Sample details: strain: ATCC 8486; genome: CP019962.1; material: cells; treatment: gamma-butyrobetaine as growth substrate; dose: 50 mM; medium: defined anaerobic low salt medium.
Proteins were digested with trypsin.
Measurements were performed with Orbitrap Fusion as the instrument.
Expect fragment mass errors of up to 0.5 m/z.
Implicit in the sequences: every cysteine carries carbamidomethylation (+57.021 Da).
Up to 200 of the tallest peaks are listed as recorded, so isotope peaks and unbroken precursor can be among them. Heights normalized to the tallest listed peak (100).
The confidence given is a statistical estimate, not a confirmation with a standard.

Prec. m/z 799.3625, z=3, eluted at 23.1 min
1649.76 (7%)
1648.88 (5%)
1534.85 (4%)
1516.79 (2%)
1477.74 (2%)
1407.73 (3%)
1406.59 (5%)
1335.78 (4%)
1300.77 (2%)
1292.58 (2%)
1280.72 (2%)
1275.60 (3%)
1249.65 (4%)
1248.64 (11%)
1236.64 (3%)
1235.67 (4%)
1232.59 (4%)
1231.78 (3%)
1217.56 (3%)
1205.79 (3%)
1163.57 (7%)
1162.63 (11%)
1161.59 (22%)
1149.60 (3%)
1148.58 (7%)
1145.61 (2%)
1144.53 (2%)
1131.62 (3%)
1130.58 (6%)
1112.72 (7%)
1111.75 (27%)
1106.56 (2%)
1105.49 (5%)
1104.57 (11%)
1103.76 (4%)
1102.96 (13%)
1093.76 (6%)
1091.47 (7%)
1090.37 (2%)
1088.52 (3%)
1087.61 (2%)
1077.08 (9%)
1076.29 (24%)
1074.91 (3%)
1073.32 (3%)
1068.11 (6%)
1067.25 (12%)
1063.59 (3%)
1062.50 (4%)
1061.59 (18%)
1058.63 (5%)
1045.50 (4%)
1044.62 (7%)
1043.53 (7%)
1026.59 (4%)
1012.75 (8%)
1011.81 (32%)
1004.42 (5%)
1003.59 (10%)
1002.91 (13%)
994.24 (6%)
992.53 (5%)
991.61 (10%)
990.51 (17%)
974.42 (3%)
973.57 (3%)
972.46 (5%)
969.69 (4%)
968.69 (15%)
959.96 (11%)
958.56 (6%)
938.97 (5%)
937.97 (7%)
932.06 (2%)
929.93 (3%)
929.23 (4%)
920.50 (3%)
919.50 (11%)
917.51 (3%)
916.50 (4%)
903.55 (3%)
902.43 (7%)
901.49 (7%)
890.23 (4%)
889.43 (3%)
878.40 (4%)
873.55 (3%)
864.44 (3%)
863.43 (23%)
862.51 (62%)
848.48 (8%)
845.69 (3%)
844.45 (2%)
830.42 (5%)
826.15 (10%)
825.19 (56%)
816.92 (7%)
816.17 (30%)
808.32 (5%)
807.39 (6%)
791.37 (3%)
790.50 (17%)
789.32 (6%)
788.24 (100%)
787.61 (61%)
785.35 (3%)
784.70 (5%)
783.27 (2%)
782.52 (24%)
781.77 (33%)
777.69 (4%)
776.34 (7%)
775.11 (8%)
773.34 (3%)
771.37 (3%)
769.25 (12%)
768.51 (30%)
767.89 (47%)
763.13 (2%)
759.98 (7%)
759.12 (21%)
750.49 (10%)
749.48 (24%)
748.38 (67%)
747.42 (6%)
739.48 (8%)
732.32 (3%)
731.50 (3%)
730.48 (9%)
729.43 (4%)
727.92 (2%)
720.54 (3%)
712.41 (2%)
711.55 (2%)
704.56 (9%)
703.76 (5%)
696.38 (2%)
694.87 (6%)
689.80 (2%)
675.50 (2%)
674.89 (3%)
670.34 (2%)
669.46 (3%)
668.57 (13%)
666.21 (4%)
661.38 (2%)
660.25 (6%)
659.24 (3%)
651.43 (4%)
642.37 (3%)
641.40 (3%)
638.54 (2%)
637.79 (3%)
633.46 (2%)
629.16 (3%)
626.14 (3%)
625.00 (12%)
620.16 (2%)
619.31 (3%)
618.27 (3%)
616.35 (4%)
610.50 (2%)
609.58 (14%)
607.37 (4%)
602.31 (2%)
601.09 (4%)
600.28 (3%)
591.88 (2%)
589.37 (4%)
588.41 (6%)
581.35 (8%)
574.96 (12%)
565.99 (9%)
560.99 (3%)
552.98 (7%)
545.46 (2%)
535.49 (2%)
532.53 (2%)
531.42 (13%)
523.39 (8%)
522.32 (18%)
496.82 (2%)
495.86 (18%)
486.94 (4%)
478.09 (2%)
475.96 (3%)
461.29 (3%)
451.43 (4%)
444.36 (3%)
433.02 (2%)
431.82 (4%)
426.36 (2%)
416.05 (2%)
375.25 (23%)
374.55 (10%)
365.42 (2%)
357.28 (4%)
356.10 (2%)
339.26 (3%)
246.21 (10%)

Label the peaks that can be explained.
{"246.21": "y2 +AR", "375.25": "y3 +E", "522.32": "y4 +F", "651.43": "y5 +E", "748.38": "y6 +P", "862.51": "y7 +N", "1104.57": "y9 +NQ", "1161.59": "y10 +G", "1248.64": "y11 +S", "625.00": "y11^2+", "668.57": "y12^2+ +S", "1477.74": "y14 +AA", "775.11": "y15^2+ +A", "1649.76": "y16 +T", "968.69": "y20^2+", "461.29": "b5", "747.42": "b9", "848.48": "b10 +T", "919.50": "b11 +A", "1061.59": "b13 +AA", "531.42": "b13^2+", "1148.58": "b14 +S", "574.96": "b14^2+", "1235.67": "b15 +S", "1292.58": "b16 +G", "767.89": "b18^2+ +NQ", "1076.29": "b23^2+", "1111.75": "b24^2+ +A", "830.42": "b10-18", "901.49": "b11-18", "565.99": "b14-18^2+", "609.58": "b15-18^2+", "759.12": "b18-18^2+", "816.17": "b19-18^2+", "1067.25": "b23-18^2+", "495.86": "b12^2+ or y8^2+", "825.19": "b19^2+ or y16^2+", "990.51": "y8 or b12", "1011.81": "b22^2+ or y21^2+", "523.39": "y4 M+1", "749.48": "y6 M+1", "863.43": "y7 M+1", "920.50": "b11 M+1", "1062.50": "b13 M+1", "1105.49": "y9 M+1", "1149.60": "b14 M+1", "1162.63": "y10 M+1", "1236.64": "b15 M+1", "1249.65": "y11 M+1"}

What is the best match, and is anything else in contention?
QSSASGTGATAAASSGNQNPEFEAR
Reliability: 98%

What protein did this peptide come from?
HlyD family efflux transporter periplasmic adaptor subunit (PTZ04_01760, A0ABT5UJ98), residues 182 to 206; number of other genes with the same peptide: 1.

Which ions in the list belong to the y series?
y2, y3, y4, y5, y6, y7, y9, y10, y11, y12, y14, y15, y16 and y20.

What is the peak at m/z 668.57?
Ion y12^2+ is the peak at m/z 668.57: the last 12 residues (SSGNQNPEFEAR), charge 2+.

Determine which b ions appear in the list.
b5, b9, b10, b11, b13, b14, b15, b16, b18, b23 and b24.